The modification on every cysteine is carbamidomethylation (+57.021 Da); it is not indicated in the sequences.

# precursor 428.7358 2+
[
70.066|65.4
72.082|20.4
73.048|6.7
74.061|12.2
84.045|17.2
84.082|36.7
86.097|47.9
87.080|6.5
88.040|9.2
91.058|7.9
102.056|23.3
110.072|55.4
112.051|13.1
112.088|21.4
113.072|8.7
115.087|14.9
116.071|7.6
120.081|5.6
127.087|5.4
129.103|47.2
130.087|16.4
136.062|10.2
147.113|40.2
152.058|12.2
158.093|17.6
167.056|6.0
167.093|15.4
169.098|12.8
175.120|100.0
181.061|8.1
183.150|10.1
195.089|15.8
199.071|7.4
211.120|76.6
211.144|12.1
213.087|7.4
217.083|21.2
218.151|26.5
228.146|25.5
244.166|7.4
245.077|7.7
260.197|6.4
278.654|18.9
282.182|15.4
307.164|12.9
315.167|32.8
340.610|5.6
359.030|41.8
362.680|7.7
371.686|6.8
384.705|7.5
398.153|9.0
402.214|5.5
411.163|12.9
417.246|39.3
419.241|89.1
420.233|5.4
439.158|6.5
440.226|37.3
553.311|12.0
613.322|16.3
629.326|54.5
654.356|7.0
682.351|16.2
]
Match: ARPDLER - 0.65
Precursor neutral mass: 855.457 Da
Peak identities: 175.120 is y1 | 417.246 is y3 | 629.326 is y5 | 315.167 is y5++ | 228.146 is b2 | 440.226 is b4 | 553.311 is b5 | 682.351 is b6 | 158.093 is y1-NH3 | 384.705 is y6-NH3++ | 211.120 is b2-NH3 | 654.356 is a6 | 70.066 is imm(P) | 84.045 is imm(E-H2O) | 86.097 is imm(L/I) | 88.040 is imm(D) | 102.056 is imm(E) | 112.088 is imm(R-NH3)

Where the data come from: The sample was sourced from Homo sapiens. Experimental condition: treatment: vehicle (DMSO); time: 7 h; method: label-free. Cleavage enzyme: trypsin. Fragmented using HCD.